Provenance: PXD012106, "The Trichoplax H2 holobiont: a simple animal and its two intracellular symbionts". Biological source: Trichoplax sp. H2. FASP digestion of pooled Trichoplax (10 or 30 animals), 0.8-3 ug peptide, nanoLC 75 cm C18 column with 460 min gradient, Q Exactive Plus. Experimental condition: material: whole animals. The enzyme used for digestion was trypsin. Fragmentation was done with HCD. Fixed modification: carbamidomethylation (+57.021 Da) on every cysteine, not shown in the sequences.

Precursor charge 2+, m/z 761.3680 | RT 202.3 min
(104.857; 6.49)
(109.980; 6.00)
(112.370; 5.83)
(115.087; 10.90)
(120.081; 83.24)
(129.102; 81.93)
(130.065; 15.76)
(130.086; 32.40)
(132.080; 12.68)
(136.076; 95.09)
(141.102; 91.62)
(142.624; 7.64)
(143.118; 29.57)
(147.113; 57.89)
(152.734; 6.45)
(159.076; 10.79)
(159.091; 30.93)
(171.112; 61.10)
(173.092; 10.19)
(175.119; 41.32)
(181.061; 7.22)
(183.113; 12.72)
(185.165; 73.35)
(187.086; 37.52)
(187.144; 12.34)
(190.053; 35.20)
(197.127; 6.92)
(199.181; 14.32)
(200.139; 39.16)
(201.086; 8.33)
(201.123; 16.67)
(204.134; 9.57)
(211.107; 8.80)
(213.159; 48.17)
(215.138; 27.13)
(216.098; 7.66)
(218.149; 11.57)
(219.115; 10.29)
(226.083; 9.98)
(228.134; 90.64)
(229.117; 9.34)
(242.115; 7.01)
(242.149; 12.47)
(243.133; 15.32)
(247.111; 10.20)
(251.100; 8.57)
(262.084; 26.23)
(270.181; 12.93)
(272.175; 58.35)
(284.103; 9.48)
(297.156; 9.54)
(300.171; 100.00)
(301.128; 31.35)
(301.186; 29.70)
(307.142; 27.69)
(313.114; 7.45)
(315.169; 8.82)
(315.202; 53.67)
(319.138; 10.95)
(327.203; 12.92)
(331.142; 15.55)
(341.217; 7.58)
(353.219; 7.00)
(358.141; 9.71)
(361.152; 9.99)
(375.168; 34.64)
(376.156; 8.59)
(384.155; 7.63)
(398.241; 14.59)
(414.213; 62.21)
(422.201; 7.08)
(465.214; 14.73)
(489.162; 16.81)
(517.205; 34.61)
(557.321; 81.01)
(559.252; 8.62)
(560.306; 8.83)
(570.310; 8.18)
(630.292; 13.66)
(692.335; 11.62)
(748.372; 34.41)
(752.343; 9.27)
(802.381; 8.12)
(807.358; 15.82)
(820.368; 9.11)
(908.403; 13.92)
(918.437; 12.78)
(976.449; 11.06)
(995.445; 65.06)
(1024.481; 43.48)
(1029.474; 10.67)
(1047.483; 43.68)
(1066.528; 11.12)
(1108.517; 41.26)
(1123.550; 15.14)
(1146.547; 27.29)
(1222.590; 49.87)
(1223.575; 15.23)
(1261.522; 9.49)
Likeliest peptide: LWNLSTDNLSACK
Confidence: very likely, 90%
Mods: only the fixed ones; Monoisotopic mass: 1520.7293 Da; Precursor error: -5.2 ppm; Protein: THO complex subunit 1 (TRIADDRAFT_1612, B3SB40); Location: 423-435; Measured neutral mass: 1520.721 Da
Fragment ions: {"129.102": "y1-H2O", "130.086": "y1-NH3", "147.113": "y1", "159.091": "immonium W", "272.175": "a2", "297.156": "internal-NLS-H2O", "300.171": "b2", "307.142": "y2", "315.169": "internal-NLS", "361.152": "y3-NH3", "414.213": "b3", "465.214": "y4", "692.335": "y6", "807.358": "y7", "908.403": "y8", "995.445": "y9", "1108.517": "y10", "1222.590": "y11"}